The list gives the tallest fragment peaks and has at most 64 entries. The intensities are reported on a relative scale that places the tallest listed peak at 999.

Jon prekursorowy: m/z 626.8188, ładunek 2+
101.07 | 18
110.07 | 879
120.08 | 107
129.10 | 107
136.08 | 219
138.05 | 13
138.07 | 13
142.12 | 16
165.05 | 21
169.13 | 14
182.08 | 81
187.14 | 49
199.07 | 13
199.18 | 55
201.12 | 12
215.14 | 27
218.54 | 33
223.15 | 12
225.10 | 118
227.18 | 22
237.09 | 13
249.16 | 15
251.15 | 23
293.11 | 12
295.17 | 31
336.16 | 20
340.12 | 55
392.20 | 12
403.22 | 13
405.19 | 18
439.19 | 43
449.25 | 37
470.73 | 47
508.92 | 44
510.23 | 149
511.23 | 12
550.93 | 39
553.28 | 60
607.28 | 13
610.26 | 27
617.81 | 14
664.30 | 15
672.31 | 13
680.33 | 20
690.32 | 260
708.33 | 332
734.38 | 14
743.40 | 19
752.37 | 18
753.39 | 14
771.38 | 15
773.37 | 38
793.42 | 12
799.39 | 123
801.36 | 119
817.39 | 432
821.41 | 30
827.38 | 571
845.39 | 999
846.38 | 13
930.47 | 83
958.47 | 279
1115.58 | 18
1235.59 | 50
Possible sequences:
1. HSDVAPTHILY - very strong, 99%
Mass error: -1.4 ppm | Matched intensity: 73% | Source protein: Polynucleotide 5'-hydroxyl-kinase NOL9 (NOL9, Q5SY16) | Protein positions: 561-571 | Observed mass: 1251.623 Da
Peak assignments:
182.08  y(1)
295.17  y(2)
743.40  y(6)
1115.58  y(10)
225.10  b(2)
340.12  b(3)
439.19  b(4)
510.23  b(5)
607.28  b(6)
708.33  b(7)
845.39  b(8)
958.47  b(9)
690.32  b(7)-H2O
827.38  b(8)-H2O
470.73  b(9)-H2O(2+)
680.33  a(7)
930.47  a(9)
617.81  precursor-H2O(2+)
199.18  int. IL-CO
223.15  int. HI-CO
227.18  int. IL
251.15  int. HI
336.16  int. PTH
449.25  int. PTHI
110.07  imm(H)
136.08  imm(Y)

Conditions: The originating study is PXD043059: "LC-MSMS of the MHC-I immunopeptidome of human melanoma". Organism: Homo sapiens. Sample details: extract: MHC class I immunoprecipitated peptides. Prep note: protease digestion skipped. The data come from orbitrap.